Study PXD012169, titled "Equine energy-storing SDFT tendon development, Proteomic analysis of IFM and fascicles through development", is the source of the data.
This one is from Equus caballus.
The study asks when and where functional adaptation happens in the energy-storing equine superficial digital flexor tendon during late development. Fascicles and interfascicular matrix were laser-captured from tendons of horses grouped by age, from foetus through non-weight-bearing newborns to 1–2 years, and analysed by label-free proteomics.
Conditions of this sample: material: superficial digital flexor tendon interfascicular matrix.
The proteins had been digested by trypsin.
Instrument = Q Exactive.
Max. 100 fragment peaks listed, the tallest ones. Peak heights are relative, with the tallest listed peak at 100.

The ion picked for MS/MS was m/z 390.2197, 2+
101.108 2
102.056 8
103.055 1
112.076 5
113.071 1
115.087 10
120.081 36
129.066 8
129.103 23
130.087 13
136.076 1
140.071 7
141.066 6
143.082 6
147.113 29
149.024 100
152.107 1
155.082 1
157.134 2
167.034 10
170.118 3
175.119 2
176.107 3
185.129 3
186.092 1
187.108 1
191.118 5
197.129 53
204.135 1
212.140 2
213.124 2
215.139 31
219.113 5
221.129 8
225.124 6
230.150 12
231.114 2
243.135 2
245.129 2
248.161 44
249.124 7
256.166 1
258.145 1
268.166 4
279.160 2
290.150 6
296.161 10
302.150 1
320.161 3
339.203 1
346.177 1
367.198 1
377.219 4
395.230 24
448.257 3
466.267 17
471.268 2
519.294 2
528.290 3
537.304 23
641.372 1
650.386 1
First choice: ELAAFTK (almost certain)
Mods: none
Calculated mass: 778.4225 Da
Species: Equus caballus
Stretches of unproven order: none
Peaks accounted for: immonium K = 101.108 | a1+ = 102.056 | int(AA-CO) = 115.087 | immonium F = 120.081 | y1-H2O+ = 129.103 | y1-NH3+ = 130.087 | int(AA) = 143.082 | y1+ = 147.113 | int(LA-CO) = 157.134 | int(LA) = 185.129 | int(AF-CO) = 191.118 | a2+ = 215.139 | int(AF) = 219.113 | int(FT-CO) = 221.129 | b2-H2O+ = 225.124 | y2-H2O+ = 230.150 | int(FT-H2O) = 231.114 | b2+ = 243.135 | y2+ = 248.161 | int(FT) = 249.124 | int(LAA) = 256.166 | int(AAF) = 290.150 | b3-H2O+ = 296.161 | int(AFT-H2O) = 302.150 | int(AFT) = 320.161 | b4-H2O+ = 367.198 | y3-H2O+ = 377.219 | y3+ = 395.230 | y4-H2O+ = 448.257 | y4+ = 466.267 | y5-H2O+ = 519.294 | y5+ = 537.304 | y6+ = 650.386